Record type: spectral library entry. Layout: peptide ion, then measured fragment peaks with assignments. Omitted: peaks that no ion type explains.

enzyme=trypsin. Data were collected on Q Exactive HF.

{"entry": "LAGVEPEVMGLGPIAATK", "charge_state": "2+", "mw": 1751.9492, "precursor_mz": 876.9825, "masses": [129.102, 130.086, 147.113, 157.134, 185.128, 228.134, 242.150, 282.181, 286.139, 313.223, 319.197, 326.171, 341.219, 357.177, 390.234, 442.268, 470.260, 600.373, 642.353, 657.393, 770.480, 827.498, 958.540, 983.488, 1057.603, 1283.701, 1412.744], "heights": [33, 7, 13, 12, 23, 42, 44, 21, 11, 39, 7, 21, 17, 19, 15, 10, 9, 17, 14, 47, 9, 45, 36, 23, 18, 100, 18], "ion": ["y1-18", "y1-17", "y1", "a2", "b2", "int AGV", "b3", "int PIA", "int GVE", "a4", "y3", "int VEP", "b4", "int AGVE", "y4", "a5", "b5", "y6", "y13^2+", "y7", "y8", "y9", "y10", "b10", "y11", "y13", "y14"]}
How sure: 0.99

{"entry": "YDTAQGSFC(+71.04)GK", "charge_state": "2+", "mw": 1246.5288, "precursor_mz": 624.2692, "masses": [101.071, 120.081, 129.102, 130.086, 136.076, 147.113, 204.134, 251.102, 279.097, 362.136, 378.180, 380.144, 525.250, 669.302, 779.349, 780.335, 797.355, 868.392, 969.447], "heights": [21, 19, 65, 15, 100, 23, 17, 21, 40, 17, 34, 13, 6, 52, 6, 31, 8, 19, 9], "ion": ["Q immonium", "F immonium", "y1-18", "y1-17", "Y immonium", "y1", "y2", "a2", "b2", "b3-18", "y3", "b3", "y4", "y6", "y7-18", "y7-17", "y7", "y8", "y9"]}
How sure: 0.90

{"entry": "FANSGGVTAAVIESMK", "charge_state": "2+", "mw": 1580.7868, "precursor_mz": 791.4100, "masses": [120.081, 129.102, 130.086, 147.113, 191.118, 202.082, 219.112, 494.231, 607.313, 777.417, 848.453, 949.503, 1105.585, 1162.609], "heights": [100, 37, 16, 31, 22, 8, 31, 13, 19, 8, 18, 36, 7, 17], "ion": ["F immonium", "y1-18", "y1-17", "y1", "a2", "int SGG", "b2", "y4", "y5", "y7", "y8", "y9", "y11", "y12"]}
How sure: 0.90